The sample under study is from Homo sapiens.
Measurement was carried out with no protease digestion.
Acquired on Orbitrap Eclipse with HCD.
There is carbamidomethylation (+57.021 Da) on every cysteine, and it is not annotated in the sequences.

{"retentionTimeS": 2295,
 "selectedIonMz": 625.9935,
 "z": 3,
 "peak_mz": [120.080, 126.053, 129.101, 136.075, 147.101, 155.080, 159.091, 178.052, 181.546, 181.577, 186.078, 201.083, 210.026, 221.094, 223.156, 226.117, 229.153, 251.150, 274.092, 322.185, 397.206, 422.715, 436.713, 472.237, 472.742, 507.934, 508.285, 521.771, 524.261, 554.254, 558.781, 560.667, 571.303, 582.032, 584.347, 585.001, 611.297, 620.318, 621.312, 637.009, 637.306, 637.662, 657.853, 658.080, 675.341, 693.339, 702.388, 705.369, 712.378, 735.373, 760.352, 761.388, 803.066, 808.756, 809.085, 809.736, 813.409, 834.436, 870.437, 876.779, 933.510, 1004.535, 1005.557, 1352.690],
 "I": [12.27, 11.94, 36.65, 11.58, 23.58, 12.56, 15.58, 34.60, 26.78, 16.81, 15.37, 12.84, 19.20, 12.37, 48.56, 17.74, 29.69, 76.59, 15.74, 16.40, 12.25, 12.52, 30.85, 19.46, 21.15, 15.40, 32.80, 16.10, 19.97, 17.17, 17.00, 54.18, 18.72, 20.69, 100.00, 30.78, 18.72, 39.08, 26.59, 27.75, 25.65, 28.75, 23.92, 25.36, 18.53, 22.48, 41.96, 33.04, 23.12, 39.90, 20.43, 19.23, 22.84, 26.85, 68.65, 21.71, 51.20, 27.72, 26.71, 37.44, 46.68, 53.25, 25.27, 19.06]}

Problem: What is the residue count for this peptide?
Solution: It contains 17 residues.

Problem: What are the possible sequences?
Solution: HLAMAPNHAVVSRMDKV (prob. 99%)

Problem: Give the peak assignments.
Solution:
223.156,a2
229.153,y2-NH3
251.150,b2
322.185,b3
436.713,b8²⁺
472.237,b9²⁺
472.742,b9²⁺+i
521.771,b10²⁺
524.261,b5
571.303,b11²⁺
620.318,prec-NH3³⁺
621.312,b6
712.378,y13²⁺
735.373,b7
813.409,y15²⁺
834.436,y7
933.510,y8
1352.690,y12